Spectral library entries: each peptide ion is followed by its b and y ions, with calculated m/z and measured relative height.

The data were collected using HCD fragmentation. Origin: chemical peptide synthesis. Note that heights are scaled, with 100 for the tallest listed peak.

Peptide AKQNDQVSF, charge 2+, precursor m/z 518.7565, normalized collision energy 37
871.427   3 b8, 784.395   14 b7, 685.326   43 b6, 557.268   24 b5, 442.241   7 b4,
436.217   2 b8^2, 392.701   1 b7^2, 343.167   4 b6^2, 328.198   10 b3, 279.138   6 b5^2,
253.118   61 y2, 200.139   6 b2, 166.086   100 y1

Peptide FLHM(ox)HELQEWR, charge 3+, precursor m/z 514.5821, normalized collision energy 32
1144.520   7 y8, 997.485   54 y7, 860.426   43 y6, 811.356   10 b6, 731.383   67 y5,
697.835   13 y10^2, 682.313   15 b5, 641.293   62 y9^2, 618.299   100 y4, 591.274   3 b9^2,
572.764   24 y8^2, 545.254   6 b4, 526.753   5 b8^2, 499.246   17 y7^2, 490.241   44 y3,
462.723   7 b7^2, 430.717   7 y6^2, 406.181   32 b6^2, 398.219   19 b3, 361.198   81 y2,
341.660   17 b5^2, 309.653   5 y4^2, 261.160   12 b2, 175.119   26 y1

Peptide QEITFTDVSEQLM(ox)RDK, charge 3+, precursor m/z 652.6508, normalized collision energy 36
1337.637   19 y11, 1236.589   28 y10, 1121.562   18 y9, 1022.494   100 y8, 935.461   28 y7,
849.922   15 y14^2, 806.419   45 y6, 793.380   41 y13^2, 742.856   51 y12^2, 678.360   35 y5,
669.322   80 y11^2, 619.309   16 b5, 618.798   28 y10^2, 565.276   35 y4, 561.285   48 y9^2,
511.750   31 y8^2, 468.234   6 y7^2, 418.241   29 y3, 371.193   8 b3, 262.140   8 y2,
258.108   58 b2, 147.113   21 y1

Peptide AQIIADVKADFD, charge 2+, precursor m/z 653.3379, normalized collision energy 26
1106.573   29 y10, 1025.563   5 b10, 993.489   43 y9, 880.405   47 y8, 809.368   16 y7,
694.341   12 y6, 617.819   1 y11^2, 612.335   1 b6, 595.272   12 y5, 553.790   3 y10^2,
513.285   1 b10^2, 497.308   3 b5, 426.271   10 b4, 313.187   57 b3, 281.113   6 y2,
200.103   100 b2, 134.045   2 y1